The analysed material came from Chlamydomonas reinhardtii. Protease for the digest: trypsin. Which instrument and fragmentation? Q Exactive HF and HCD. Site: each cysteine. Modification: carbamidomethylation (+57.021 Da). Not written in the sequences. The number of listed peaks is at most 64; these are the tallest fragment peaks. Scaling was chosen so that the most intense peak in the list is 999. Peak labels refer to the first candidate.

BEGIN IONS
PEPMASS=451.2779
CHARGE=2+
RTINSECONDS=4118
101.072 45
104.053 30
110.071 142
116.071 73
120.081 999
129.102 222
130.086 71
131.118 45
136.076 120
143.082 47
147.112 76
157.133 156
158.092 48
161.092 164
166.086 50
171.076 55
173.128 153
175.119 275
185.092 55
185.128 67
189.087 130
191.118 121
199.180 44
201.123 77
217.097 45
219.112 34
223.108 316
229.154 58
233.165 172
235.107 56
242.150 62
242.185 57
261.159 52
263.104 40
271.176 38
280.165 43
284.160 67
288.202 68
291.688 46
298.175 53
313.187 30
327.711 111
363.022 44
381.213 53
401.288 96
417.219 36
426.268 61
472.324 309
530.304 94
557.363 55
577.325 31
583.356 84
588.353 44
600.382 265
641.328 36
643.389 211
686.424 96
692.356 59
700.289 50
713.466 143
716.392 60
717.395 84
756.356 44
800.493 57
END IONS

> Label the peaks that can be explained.
175.119 = y1 +R; 288.202 = y2 +L; 401.288 = y3 +I; 472.324 = y4 +A; 600.382 = y5 +Q; 713.466 = y6 +L; 800.493 = y7 +S; 189.087 = b2 +TS; 158.092 = y1-NH3; 271.176 = y2-NH3; 583.356 = y5-NH3; 171.076 = b2-H2O; 284.160 = b3-H2O; 161.092 = a2; 313.187 = internal LQA; 426.268 = internal LQAI; 101.072 = immonium Q

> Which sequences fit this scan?
1. TSLQAILR (almost certain)